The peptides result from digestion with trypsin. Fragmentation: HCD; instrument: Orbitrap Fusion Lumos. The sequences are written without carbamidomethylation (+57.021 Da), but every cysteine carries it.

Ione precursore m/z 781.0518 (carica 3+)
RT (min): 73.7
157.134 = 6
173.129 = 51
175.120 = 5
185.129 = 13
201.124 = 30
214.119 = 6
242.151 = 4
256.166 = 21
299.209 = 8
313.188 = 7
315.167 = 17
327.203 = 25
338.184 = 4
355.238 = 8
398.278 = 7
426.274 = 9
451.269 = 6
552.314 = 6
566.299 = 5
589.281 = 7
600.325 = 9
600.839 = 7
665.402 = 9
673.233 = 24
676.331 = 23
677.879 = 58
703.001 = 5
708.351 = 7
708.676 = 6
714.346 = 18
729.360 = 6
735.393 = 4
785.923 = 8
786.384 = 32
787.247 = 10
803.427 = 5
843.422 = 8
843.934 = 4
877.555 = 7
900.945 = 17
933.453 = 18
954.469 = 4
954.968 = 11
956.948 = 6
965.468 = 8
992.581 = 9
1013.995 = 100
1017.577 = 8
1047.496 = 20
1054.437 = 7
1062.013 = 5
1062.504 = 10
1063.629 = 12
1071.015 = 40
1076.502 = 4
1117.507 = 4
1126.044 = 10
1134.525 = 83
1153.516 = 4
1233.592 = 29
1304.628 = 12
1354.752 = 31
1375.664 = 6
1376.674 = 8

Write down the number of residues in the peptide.
Its length is 21 residues.

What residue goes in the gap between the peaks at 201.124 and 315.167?
The observed gap, 114.043, agrees with the residue mass of asparagine (N), 114.043.

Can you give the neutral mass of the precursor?
The neutral mass is 2340.134 Da, from (m/z − 1.00728) × 3.

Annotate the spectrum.
y1 at 175.120, y4 at 552.314, y5 at 665.402, y7 at 877.555, y8 at 992.581, y9 at 1063.629, y10++ at 600.839, y12 at 1354.752, y12++ at 677.879, y13++ at 735.393, y14++ at 785.923, y16++ at 900.945, y17++ at 965.468, y18++ at 1013.995, y18+++ at 676.331, y19++ at 1071.015, y19+++ at 714.346, b2 at 201.124, b3 at 315.167, y17-NH3++ at 956.948, y19-H2O++ at 1062.013, y19-NH3++ at 1062.504, a2 at 173.129, VN internal at 214.119, PEDDTD internal at 673.233

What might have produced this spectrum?
#1 TVNPEDDTDPGHADLVLYITR 99%
Probable co-eluting peptide: LAAAVSNFGYDLYR, charge 2, m/z 780.40; its peaks: b2 at 185.129, b3 at 256.166, b4 at 327.203, y2 at 338.184, b5 at 426.274, y3 at 451.269, y4 at 566.299, y5 at 729.360, y6 at 786.384, y7 at 933.453, y8 at 1047.496, y9 at 1134.525, y10 at 1233.592, y11 at 1304.628, y12 at 1375.664